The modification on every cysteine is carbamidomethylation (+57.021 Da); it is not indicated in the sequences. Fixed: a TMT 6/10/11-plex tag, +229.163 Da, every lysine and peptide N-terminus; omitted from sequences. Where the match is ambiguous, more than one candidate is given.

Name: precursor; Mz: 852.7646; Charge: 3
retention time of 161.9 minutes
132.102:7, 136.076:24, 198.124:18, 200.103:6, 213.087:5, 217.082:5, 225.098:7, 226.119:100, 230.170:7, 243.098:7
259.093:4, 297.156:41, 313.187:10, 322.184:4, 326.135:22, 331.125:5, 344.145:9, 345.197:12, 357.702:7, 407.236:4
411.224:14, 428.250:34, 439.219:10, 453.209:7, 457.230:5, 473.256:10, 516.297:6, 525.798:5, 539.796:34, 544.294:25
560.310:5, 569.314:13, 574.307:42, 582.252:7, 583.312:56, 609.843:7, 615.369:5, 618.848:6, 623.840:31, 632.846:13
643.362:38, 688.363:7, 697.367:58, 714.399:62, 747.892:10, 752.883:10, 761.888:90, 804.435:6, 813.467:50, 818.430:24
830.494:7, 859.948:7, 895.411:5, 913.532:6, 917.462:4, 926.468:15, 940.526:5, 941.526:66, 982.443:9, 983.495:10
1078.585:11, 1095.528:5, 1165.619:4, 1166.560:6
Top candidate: DQAVAVQHSVEEITDNYPQAI (prob. 0.99)
Formula: C108[13C]4H175N28[15N]O39 | Protein's organism: Homo sapiens
Peak identities:
132.102  y1
136.076  imm Y
198.124  int. PQ-CO
200.103  int. QA
217.082  int. TD
225.098  int. HS
226.119  int. PQ
230.170  cleaved tag
259.093  int. EE
297.156  int. PQA
313.187  y3-H2O
331.125  int. TDN
345.197  b1
411.224  y4-NH3
428.250  y4
453.209  int. HSVE
473.256  b2
516.297  a3
539.796  b8²⁺
544.294  b3
574.307  b9-H2O²⁺
583.312  b9²⁺
615.369  a4
623.840  b10-H2O²⁺
632.846  b10²⁺
643.362  b4
688.363  b11-H2O²⁺
697.367  b11²⁺
714.399  b5
752.883  b12-H2O²⁺
761.888  b12²⁺
813.467  b6
818.430  b13²⁺
859.948  b14-H2O²⁺
913.532  a7
917.462  b15-H2O²⁺
926.468  b15²⁺
941.526  b7
983.495  b16²⁺
1078.585  b8
1165.619  b9

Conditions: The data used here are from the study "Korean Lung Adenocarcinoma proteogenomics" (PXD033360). Biological source: Homo sapiens. Recorded for this sample: material: lung tissue; clinical group: never-smoker lung adenocarcinoma without EGFR or ALK alteration; extract: tryptic peptides, high-pH reversed-phase fraction, global proteome; fraction: 11. Enzyme: trypsin. MS instrument: Q Exactive | fragmentation: HCD.